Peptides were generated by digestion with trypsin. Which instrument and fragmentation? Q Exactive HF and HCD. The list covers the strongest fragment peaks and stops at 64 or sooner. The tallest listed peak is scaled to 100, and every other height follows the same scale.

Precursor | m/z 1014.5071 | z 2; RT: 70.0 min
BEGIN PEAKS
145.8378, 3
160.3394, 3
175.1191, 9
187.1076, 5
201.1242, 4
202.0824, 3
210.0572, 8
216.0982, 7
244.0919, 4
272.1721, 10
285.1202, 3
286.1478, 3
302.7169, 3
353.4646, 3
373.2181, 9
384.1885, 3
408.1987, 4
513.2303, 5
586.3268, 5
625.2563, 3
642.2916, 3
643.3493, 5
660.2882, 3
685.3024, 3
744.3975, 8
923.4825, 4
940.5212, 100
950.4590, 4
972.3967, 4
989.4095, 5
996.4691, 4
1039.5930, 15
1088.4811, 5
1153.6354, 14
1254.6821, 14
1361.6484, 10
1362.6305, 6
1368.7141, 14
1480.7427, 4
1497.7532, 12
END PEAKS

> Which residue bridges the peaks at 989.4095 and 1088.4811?
The peaks are 99.0716 apart, matching valine (V) with residue mass 99.0684.

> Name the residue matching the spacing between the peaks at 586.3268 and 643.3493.
A residue mass of 57.0215, that of glycine (G), matches the observed gap of 57.0225.

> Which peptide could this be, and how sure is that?
  VSNTEENTNVPVTGNVTPR (confidence 0.99)

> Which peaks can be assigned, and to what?
175.1191 → y_1
272.1721 → y_2
373.2181 → y_3
586.3268 → y_5
643.3493 → y_6
744.3975 → y_7
940.5212 → y_9
1039.5930 → y_10
1153.6354 → y_11
1254.6821 → y_12
1368.7141 → y_13
1497.7532 → y_14
187.1076 → b_2
660.2882 → b_6
989.4095 → b_9
1088.4811 → b_10
923.4825 → y_9-NH3
1480.7427 → y_14-NH3
384.1885 → b_4-H2O
513.2303 → b_5-H2O
972.3967 → b_9-NH3
201.1242 → int(VT)
202.0824 → int(SN)
216.0982 → int(NT)
244.0919 → int(EN)

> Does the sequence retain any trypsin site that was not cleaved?
The peptide contains none.

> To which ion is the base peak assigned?
That peak, m/z 940.5212, is y_9: the last 9 residues (PVTGNVTPR), charge 1+.